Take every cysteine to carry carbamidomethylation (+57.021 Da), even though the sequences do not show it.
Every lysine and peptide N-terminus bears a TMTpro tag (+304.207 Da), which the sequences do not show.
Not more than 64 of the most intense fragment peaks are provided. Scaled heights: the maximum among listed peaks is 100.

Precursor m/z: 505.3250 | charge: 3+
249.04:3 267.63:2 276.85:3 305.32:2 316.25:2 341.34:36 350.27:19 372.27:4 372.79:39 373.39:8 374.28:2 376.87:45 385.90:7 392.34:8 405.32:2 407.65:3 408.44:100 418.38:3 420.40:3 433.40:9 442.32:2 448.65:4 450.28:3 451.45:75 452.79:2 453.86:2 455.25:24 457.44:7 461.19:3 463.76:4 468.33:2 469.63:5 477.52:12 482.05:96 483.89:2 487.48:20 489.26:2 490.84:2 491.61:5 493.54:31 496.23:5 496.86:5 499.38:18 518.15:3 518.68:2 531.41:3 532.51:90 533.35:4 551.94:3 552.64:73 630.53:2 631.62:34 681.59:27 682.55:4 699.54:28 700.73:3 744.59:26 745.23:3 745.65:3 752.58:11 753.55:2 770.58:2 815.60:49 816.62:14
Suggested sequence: VGGLLAFTK
Conf.: 99%
PTMs: only the fixed ones; Elemental formula: C59[13C]14H122N12[15N]4O17; Calculated mass: 1512.9525 Da; Precursor error: +0.4 ppm; Share of listed intensity explained: 69%; Cleavages seen: 5 of 8; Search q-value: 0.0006; Protein's organism: Mus musculus; Measured neutral mass: 1512.953 Da
Annotated peaks: 408.44 = b6^2+; 482.05 = b7^2+; 532.51 = b8^2+; 451.45 = y1; 552.64 = y2; 815.60 = b6; 372.79 = b5^2+; 631.62 = b4; 699.54 = y3; 681.59 = y3-H2O; 744.59 = b5; 350.27 = y3^2+; 816.62 = b6 iso1; 752.58 = y4-H2O; 433.40 = a2 or y1-H2O; 385.90 = y4^2+; 700.73 = y3 iso1; 770.58 = y4

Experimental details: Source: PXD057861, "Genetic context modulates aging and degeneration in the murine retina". The material is from Mus musculus. Recorded for this sample: material: retina; mixed conditions: nine mouse strains at 4, 12 and 18 months, both sexes, plus pooled carrier channel. For digestion, trypsin was used. Setup: Orbitrap Eclipse, CID. MS2 resolution: low (0.5 m/z tolerance).